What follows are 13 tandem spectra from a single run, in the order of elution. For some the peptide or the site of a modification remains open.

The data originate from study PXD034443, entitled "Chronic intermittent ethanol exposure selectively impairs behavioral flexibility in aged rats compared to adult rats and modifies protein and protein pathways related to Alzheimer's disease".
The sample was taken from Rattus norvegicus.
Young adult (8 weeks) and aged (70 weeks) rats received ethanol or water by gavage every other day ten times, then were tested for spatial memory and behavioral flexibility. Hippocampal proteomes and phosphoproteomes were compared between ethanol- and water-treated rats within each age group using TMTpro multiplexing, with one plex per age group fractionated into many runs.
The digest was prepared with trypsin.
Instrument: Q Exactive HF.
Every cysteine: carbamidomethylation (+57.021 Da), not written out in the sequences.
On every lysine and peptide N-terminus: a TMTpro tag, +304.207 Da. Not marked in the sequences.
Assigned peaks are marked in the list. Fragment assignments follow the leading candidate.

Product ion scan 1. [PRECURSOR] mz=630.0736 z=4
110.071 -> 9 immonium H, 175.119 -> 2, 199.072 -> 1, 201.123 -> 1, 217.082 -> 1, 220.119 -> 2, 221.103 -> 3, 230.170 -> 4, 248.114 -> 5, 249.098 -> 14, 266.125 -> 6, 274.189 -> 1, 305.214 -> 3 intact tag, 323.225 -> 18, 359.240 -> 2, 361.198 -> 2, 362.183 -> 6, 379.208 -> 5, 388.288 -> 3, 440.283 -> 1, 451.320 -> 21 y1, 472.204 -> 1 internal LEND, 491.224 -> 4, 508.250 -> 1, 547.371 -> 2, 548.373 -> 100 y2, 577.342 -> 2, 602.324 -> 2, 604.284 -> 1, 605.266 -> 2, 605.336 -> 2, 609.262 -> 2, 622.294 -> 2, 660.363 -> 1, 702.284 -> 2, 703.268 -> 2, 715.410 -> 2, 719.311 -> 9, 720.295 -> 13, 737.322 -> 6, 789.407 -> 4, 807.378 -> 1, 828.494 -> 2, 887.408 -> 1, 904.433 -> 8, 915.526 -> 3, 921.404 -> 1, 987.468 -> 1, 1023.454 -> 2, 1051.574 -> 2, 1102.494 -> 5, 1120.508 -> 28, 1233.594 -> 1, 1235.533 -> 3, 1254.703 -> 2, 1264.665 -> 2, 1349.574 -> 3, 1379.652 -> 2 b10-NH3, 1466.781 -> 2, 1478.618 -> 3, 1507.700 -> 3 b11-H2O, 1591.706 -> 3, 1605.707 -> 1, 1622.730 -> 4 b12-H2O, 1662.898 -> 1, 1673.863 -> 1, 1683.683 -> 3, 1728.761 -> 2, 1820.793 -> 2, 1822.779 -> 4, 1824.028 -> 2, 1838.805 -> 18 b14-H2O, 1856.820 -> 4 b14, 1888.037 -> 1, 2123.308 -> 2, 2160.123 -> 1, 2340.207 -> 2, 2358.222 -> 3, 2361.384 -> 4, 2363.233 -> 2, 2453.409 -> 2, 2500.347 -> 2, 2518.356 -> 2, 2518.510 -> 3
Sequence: QHLENDPGSNEDTDIPK, probability 60%

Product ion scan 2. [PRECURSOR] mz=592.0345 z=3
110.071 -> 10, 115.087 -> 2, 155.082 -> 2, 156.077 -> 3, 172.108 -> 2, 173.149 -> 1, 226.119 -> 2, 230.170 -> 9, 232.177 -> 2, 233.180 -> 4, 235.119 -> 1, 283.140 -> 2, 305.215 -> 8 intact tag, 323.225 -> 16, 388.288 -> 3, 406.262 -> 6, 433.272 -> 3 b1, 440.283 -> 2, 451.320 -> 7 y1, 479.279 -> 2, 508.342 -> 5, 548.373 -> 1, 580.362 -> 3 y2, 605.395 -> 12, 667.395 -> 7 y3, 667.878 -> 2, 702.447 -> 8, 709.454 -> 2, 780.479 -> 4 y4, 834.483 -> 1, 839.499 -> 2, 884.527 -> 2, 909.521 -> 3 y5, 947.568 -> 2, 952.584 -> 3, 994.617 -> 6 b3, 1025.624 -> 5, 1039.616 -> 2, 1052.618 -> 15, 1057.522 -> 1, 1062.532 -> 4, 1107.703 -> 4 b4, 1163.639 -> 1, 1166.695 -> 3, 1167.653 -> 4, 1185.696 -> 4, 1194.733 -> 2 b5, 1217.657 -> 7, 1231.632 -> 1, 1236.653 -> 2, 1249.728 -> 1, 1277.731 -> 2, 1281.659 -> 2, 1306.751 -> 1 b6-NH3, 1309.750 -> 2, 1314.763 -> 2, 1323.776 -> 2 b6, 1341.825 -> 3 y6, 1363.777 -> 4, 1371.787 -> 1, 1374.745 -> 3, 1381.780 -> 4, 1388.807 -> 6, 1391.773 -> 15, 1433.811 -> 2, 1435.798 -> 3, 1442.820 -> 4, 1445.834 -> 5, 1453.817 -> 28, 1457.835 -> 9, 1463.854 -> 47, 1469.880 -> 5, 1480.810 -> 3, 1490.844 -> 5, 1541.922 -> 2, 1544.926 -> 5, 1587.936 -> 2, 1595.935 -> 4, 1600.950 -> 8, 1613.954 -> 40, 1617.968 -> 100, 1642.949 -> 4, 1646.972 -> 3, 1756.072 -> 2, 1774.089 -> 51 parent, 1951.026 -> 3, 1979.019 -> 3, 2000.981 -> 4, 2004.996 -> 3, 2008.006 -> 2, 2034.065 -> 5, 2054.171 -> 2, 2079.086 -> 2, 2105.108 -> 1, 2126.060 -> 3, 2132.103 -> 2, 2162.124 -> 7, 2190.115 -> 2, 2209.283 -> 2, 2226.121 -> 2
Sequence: QKELSEK, probability 90%
Share of listed intensity explained: 17%

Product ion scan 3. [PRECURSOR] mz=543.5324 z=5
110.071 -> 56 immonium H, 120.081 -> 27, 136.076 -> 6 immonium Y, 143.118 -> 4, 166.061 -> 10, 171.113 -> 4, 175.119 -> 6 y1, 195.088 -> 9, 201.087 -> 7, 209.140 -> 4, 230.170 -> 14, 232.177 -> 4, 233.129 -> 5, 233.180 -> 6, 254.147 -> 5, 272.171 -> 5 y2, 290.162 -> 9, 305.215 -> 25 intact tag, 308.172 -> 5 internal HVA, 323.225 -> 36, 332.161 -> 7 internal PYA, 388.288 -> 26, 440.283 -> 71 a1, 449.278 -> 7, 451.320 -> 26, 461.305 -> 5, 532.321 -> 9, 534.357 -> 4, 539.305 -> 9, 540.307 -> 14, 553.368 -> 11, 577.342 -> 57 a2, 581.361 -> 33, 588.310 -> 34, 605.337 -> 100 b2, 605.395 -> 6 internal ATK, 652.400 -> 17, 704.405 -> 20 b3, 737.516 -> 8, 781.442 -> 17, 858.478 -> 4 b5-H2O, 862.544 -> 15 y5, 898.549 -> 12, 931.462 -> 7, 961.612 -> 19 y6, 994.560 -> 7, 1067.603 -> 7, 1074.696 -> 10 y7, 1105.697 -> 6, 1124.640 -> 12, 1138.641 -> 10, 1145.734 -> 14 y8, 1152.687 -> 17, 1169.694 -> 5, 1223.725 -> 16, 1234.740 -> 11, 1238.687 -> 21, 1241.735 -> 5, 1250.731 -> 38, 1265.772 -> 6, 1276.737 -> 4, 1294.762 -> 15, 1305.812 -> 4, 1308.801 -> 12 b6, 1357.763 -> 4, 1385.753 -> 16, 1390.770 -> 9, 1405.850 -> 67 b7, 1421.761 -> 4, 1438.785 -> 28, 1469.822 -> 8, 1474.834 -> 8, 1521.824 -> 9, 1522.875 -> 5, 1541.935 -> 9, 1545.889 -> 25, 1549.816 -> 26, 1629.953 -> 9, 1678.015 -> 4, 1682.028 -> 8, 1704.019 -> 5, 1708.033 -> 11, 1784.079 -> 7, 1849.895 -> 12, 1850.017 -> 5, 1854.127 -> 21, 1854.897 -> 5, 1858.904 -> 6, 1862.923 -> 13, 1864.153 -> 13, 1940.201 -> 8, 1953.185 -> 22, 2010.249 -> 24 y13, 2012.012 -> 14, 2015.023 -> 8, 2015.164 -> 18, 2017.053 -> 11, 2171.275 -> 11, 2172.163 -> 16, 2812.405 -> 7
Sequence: YHVATKPYAIVGTKPR, probability 99%
Share of listed intensity explained: 36%

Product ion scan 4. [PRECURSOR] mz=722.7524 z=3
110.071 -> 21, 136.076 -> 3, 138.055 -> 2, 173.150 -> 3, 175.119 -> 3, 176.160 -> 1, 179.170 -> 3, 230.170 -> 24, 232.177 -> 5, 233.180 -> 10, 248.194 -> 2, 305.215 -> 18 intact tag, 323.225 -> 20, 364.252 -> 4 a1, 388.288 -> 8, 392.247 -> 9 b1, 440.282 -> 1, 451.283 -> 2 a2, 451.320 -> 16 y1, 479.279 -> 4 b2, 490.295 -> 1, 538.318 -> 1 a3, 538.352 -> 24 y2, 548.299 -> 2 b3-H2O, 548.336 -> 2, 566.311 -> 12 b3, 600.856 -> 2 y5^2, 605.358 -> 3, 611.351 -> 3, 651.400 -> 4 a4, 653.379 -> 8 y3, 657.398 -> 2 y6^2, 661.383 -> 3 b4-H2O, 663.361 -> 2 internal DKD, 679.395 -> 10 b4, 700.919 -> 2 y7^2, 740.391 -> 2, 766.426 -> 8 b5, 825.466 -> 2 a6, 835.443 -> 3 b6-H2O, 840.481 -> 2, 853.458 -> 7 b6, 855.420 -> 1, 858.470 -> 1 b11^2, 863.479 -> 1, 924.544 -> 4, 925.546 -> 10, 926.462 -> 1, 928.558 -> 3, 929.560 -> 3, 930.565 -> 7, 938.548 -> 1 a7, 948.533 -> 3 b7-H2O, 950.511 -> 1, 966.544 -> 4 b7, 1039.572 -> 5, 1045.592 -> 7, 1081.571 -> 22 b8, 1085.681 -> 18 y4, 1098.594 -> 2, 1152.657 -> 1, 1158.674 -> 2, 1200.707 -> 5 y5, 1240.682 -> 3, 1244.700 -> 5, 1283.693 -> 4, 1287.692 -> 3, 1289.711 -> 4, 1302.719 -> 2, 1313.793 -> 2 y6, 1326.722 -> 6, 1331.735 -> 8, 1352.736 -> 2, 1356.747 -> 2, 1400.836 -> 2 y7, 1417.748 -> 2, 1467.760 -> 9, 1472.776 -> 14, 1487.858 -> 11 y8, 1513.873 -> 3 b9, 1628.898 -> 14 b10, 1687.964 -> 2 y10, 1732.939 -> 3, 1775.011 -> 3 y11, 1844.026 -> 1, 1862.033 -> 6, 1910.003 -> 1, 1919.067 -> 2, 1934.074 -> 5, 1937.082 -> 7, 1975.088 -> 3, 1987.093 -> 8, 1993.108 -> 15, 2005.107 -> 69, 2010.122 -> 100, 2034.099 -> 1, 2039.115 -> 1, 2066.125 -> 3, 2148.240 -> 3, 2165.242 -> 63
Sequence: SSSISSIDKDSK, probability 99%
Share of listed intensity explained: 31%

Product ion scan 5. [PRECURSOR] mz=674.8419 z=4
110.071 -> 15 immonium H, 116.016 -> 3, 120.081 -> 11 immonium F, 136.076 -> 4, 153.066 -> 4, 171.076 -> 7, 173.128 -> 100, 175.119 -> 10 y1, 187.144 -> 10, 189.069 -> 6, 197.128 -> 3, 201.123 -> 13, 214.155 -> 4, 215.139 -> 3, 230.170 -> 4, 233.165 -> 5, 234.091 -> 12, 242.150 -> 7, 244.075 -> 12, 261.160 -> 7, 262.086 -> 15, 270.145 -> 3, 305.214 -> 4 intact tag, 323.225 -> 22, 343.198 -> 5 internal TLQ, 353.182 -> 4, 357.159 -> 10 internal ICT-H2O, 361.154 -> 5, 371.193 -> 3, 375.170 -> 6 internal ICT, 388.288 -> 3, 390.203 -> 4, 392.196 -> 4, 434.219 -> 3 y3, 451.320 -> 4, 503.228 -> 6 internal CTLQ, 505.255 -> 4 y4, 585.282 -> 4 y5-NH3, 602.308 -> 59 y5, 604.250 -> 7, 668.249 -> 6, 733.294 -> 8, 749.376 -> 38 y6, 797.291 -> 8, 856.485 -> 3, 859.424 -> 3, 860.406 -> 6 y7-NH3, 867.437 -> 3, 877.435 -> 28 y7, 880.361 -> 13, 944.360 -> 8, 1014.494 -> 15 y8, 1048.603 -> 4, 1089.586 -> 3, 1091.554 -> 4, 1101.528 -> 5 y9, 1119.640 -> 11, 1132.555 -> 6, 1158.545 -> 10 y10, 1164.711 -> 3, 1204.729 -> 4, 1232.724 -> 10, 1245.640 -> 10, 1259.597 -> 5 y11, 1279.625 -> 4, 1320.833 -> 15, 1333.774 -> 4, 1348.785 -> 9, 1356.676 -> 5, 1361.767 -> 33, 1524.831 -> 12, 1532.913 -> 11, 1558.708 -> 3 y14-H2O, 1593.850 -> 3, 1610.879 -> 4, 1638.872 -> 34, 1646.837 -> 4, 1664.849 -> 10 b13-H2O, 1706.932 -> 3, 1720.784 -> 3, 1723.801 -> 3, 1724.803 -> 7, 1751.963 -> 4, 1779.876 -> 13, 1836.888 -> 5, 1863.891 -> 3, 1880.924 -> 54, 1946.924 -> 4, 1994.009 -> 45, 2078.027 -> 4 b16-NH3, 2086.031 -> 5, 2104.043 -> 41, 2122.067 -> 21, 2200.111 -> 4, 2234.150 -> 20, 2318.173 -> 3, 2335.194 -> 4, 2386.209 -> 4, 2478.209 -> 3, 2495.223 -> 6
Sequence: SICTLQITDTTGSHQFPAMQR, probability 99%
Share of listed intensity explained: 25%

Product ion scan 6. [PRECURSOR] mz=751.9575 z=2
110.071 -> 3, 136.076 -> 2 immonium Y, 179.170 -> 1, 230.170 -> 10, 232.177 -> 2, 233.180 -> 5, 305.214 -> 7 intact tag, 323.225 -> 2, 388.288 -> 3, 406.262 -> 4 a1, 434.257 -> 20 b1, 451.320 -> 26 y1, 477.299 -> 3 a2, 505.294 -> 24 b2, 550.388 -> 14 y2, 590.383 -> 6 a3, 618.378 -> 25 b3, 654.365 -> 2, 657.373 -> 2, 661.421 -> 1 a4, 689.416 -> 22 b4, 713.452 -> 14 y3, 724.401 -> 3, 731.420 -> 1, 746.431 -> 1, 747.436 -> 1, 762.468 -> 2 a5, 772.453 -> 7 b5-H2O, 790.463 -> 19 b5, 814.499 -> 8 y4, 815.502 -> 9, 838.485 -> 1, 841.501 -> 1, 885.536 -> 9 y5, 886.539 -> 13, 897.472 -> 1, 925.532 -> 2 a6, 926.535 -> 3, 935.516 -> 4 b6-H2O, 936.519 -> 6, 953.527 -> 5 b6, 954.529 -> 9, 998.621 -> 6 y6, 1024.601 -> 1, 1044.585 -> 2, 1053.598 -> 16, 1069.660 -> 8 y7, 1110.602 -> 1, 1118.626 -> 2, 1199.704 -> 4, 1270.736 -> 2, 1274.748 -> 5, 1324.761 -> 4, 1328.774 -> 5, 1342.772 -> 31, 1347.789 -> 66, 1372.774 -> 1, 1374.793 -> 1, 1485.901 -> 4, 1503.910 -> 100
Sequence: EAIATYVK, probability 99%
Share of listed intensity explained: 42%

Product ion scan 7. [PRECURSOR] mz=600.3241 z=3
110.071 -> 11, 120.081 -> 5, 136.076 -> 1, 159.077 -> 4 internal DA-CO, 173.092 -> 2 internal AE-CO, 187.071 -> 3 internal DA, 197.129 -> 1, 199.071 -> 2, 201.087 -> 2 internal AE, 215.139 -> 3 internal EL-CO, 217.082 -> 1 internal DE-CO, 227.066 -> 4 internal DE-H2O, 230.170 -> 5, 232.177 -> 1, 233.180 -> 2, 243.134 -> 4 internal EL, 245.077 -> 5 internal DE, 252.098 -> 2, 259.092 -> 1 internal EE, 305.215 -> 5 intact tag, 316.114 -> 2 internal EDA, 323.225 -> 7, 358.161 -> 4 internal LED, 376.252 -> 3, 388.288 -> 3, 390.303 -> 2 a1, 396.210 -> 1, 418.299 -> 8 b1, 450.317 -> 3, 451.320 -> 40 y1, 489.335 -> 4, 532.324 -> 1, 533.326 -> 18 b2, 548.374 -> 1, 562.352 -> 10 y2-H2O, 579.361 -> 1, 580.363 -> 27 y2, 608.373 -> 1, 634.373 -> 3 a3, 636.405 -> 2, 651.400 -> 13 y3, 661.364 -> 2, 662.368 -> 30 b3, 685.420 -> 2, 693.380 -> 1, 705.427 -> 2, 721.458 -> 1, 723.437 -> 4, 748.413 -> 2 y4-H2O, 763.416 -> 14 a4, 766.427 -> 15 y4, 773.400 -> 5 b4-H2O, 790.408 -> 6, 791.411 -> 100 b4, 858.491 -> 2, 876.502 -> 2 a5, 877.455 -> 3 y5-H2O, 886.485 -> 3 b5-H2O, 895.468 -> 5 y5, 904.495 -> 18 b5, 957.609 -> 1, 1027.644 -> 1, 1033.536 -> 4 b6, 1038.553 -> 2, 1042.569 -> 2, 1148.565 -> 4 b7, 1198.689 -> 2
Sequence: LDEELEDAEK, probability 99%
Share of listed intensity explained: 81%

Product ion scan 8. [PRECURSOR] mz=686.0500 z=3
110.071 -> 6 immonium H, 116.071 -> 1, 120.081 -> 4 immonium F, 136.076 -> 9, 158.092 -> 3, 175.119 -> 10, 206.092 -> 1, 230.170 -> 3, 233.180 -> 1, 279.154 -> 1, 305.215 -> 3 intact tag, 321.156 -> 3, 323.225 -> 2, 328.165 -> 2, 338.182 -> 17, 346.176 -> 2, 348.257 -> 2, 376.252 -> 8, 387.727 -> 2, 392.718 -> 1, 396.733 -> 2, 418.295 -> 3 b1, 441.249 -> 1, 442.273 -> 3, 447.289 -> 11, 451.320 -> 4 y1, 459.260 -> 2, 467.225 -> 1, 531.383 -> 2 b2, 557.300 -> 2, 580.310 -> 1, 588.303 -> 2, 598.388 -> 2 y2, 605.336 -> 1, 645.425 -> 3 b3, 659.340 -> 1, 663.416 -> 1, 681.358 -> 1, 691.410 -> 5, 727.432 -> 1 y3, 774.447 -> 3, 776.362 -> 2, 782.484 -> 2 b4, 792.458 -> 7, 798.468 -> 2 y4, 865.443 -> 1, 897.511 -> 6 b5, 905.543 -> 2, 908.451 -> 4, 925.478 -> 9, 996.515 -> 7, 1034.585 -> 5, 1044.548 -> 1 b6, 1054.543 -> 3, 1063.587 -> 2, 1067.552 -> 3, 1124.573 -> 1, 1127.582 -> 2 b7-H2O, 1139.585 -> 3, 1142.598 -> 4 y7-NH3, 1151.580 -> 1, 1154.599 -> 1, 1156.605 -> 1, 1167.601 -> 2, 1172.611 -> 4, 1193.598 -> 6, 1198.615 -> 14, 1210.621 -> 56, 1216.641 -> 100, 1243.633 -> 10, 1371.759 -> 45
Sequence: ILNHDM[Oxidation]TLAEFK, probability 90%
Share of listed intensity explained: 10%

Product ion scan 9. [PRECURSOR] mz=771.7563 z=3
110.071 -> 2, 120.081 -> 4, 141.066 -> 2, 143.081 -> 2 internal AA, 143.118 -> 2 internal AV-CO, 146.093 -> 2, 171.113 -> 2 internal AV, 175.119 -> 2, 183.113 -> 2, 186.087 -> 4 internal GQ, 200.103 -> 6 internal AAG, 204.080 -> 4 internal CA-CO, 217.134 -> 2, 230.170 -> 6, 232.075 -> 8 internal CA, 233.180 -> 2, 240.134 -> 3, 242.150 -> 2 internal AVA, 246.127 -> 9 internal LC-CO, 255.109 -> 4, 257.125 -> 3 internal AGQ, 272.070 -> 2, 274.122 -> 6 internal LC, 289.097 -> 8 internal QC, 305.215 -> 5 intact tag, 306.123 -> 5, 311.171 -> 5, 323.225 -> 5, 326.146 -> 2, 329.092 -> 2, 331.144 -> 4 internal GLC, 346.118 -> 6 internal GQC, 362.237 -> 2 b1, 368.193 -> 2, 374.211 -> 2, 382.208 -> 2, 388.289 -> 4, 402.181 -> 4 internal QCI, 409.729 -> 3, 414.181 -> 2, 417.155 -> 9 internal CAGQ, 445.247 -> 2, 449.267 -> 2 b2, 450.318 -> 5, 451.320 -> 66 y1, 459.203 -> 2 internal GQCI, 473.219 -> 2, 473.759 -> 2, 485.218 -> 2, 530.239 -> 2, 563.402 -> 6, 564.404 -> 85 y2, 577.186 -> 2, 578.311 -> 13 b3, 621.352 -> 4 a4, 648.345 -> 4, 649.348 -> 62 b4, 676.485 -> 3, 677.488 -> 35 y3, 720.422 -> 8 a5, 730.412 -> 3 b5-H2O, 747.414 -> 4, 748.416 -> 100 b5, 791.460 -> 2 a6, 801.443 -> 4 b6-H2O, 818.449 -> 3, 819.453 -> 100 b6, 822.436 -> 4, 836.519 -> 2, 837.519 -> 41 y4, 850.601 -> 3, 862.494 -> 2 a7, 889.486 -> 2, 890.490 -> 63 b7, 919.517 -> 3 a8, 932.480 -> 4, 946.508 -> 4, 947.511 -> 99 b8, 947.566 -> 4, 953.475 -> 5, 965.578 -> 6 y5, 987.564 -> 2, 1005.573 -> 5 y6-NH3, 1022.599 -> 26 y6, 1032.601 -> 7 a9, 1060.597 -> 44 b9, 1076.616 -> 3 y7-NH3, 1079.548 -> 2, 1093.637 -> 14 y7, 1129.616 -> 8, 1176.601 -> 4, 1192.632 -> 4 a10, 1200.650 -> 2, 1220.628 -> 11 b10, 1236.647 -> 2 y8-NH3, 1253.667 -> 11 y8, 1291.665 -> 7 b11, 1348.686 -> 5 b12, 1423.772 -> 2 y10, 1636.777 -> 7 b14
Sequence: GSEAVAAGLCAGQCILK, probability 99%
Share of listed intensity explained: 86%

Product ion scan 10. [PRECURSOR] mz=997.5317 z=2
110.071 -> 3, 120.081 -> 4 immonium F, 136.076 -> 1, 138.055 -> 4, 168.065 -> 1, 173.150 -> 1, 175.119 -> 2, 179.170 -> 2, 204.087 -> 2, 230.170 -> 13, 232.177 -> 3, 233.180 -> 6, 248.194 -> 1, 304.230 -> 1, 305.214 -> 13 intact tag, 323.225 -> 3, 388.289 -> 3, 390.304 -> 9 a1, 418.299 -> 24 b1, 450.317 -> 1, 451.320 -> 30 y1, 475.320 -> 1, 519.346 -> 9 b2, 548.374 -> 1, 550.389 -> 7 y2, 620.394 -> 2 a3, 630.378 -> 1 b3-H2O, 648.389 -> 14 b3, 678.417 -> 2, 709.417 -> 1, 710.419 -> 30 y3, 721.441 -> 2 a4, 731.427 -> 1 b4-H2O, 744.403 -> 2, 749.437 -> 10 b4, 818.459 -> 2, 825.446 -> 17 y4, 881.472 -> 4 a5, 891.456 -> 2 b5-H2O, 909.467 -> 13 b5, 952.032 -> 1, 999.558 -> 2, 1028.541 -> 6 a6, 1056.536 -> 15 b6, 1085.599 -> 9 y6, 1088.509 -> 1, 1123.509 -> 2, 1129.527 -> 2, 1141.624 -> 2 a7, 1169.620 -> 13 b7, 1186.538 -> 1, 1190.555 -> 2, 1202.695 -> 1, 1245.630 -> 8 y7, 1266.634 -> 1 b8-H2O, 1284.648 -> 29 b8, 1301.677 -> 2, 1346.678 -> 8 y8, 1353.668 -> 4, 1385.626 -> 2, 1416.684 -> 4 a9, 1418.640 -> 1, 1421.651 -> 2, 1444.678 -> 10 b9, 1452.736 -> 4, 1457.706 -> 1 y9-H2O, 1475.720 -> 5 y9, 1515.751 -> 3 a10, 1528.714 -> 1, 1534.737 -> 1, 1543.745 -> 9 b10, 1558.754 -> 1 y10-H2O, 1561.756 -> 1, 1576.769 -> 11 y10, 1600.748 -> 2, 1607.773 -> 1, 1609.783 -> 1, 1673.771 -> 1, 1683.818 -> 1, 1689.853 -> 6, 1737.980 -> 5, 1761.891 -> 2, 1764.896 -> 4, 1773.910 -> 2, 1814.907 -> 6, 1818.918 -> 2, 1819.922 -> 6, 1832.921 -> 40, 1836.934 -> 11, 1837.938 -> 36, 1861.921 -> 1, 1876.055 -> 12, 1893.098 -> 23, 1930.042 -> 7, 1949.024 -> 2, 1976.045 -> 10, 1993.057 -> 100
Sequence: LTETCFLDCVK, probability 99%
Share of listed intensity explained: 47%

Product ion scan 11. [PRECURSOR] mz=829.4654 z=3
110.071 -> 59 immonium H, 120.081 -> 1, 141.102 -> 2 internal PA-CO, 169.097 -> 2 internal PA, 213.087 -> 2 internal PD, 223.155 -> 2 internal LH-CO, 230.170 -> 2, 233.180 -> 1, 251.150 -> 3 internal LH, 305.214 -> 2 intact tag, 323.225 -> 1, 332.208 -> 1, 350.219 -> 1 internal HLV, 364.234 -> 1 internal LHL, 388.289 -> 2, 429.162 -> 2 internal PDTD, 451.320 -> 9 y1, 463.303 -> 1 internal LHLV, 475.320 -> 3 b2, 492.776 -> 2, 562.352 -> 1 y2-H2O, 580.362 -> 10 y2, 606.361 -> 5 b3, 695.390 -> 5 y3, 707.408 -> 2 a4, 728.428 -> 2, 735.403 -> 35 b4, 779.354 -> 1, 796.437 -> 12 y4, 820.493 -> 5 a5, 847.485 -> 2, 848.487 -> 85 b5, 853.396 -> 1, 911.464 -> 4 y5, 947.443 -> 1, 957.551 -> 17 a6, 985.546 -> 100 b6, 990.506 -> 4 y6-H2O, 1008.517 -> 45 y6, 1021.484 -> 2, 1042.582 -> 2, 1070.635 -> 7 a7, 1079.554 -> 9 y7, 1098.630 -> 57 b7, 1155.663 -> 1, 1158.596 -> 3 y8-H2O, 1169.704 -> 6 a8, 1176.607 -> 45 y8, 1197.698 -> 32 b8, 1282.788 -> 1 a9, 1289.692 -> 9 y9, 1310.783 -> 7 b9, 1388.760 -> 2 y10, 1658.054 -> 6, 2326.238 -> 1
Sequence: GLMELHLVLPAPDTDEK, probability 99%
Share of listed intensity explained: 95%

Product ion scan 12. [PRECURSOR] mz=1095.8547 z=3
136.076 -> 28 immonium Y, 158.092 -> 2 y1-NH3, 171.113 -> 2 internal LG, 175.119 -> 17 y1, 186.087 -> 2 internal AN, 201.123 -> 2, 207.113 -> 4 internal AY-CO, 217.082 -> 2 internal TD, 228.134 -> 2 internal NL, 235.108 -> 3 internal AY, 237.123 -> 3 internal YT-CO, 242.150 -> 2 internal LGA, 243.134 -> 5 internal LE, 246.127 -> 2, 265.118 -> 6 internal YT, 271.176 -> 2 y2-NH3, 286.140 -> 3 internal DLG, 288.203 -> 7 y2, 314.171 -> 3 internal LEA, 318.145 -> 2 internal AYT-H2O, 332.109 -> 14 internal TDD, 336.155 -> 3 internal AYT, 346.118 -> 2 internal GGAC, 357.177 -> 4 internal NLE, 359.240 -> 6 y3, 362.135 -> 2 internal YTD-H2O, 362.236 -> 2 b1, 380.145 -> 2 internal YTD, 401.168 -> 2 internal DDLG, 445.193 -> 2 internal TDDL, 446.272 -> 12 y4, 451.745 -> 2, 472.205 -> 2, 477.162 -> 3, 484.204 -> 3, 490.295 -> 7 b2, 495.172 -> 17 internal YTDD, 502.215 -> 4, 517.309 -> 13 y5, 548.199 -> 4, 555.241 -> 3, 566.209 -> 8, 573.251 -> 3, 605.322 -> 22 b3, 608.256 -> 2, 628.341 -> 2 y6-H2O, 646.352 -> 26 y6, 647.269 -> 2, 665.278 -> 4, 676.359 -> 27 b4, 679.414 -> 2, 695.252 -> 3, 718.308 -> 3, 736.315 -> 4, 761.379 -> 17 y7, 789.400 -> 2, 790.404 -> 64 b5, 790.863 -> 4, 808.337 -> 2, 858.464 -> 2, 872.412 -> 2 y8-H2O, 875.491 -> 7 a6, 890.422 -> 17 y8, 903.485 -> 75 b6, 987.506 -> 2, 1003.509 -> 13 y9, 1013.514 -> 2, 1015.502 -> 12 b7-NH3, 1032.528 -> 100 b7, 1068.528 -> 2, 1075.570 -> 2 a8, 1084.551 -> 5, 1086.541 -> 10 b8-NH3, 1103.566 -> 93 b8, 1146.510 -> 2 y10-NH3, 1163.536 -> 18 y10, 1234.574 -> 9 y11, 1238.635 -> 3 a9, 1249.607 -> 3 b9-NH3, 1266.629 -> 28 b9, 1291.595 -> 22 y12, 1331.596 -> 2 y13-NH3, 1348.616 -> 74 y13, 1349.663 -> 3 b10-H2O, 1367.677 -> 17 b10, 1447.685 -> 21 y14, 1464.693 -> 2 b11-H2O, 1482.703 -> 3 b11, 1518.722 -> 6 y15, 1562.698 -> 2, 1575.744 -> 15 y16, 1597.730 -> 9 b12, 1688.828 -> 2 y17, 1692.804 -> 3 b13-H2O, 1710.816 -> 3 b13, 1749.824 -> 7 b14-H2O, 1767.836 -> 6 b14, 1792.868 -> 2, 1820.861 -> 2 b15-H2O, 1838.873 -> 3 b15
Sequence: GQDANLEAYTDDLGAVGGACLEDEASALR, probability 99%
Share of listed intensity explained: 92%

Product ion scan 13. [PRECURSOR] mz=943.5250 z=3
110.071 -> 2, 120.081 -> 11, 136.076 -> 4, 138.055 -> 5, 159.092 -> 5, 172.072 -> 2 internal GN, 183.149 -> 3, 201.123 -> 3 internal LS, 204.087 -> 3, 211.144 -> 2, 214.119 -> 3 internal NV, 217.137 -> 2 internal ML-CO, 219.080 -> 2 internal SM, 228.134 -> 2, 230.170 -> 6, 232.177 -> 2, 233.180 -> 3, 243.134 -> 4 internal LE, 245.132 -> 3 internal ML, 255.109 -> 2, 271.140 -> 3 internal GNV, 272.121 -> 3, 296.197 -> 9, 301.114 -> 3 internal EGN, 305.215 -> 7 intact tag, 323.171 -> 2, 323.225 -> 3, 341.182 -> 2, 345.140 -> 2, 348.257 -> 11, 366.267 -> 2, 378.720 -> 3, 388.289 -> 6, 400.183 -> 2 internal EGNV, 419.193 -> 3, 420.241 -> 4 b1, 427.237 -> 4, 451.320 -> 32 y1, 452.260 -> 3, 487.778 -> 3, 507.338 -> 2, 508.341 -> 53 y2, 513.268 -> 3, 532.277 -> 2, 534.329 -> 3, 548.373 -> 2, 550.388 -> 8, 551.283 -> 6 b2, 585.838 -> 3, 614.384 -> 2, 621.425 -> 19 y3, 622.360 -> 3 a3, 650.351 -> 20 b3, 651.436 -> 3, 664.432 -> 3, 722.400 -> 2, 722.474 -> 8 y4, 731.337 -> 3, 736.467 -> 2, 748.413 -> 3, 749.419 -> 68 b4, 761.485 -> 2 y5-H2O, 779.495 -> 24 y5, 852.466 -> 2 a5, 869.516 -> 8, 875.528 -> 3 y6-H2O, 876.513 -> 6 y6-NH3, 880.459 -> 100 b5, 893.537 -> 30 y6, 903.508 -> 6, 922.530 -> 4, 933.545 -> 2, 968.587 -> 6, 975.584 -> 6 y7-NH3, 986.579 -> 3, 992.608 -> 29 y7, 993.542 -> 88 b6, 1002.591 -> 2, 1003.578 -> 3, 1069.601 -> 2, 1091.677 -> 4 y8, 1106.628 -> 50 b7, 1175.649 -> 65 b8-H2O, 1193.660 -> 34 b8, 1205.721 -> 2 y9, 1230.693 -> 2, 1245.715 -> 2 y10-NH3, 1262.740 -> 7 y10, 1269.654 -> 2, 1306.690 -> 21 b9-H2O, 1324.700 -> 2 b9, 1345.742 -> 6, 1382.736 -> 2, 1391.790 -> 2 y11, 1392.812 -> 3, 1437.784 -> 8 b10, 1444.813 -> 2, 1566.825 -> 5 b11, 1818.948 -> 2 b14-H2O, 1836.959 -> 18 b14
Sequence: DMVVMLLSMLEGNVVNGTIGK, probability 99%
Share of listed intensity explained: 79%